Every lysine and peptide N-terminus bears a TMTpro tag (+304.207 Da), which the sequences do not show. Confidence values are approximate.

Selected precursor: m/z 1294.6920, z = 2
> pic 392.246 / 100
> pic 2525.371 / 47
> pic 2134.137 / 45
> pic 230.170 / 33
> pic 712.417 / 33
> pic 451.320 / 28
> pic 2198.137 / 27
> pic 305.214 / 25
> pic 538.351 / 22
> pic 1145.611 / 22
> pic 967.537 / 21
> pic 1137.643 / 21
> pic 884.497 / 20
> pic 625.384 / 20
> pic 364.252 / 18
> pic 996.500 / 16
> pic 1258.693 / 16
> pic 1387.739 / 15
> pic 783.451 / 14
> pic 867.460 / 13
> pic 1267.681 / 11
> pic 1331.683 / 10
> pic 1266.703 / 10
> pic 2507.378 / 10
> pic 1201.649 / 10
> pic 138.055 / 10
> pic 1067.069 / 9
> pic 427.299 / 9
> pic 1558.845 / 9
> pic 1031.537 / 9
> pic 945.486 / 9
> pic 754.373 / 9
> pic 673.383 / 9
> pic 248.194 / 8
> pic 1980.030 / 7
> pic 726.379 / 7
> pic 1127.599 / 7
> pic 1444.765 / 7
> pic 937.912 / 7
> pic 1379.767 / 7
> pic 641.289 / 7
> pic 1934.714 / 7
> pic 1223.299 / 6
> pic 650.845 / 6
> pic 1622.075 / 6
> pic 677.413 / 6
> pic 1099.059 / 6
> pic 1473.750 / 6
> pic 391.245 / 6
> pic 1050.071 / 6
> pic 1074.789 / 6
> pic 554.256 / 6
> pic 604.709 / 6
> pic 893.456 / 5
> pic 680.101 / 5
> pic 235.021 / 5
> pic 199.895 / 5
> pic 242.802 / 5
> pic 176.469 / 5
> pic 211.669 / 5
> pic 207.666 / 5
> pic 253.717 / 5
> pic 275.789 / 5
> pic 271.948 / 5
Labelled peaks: y1 (451.320), y2 (538.351), y3 (625.384), y4 (712.417), y5 (783.451), y6 (884.497), y7 (1031.537), y9 (1201.649), y19^2+ (1099.059), b1 (392.246), b4 (673.383), b7 (945.486), b9 (1145.611), b10 (1258.693), b11 (1387.739), b12 (1444.765), y7-CH4SO (967.537), y9-CH4SO (1137.643), y11-CH4SO (1379.767), y19-CH4SO^2+ (1067.069), b9-H2O (1127.599), a1 (364.252), internal PPSGSQ (554.256), whole tag (305.214)
Rank 1: SPPSGSQSLLEGIM(ox)TASSSK
Est. probability: 0.99
Mass error: +1.3 ppm
Bonds covered: 14 of 19
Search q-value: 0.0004
Species: Mus musculus
Measured neutral mass: 2587.369 Da
Residues the ladder does not order: P2-S4, G5-Q7, S8-L9

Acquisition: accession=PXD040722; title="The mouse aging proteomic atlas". Organism of origin: Mus musculus. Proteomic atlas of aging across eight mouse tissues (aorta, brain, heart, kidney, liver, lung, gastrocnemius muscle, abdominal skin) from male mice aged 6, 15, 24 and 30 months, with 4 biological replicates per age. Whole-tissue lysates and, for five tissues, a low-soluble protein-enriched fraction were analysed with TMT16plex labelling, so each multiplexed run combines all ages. The sample: strain: C57BL/6J; genotype: wild type; mixed in run: ages 6, 15, 24 and 30 months. The peptides come from proteins digested with trypsin. Instrument of acquisition: Orbitrap Fusion Lumos.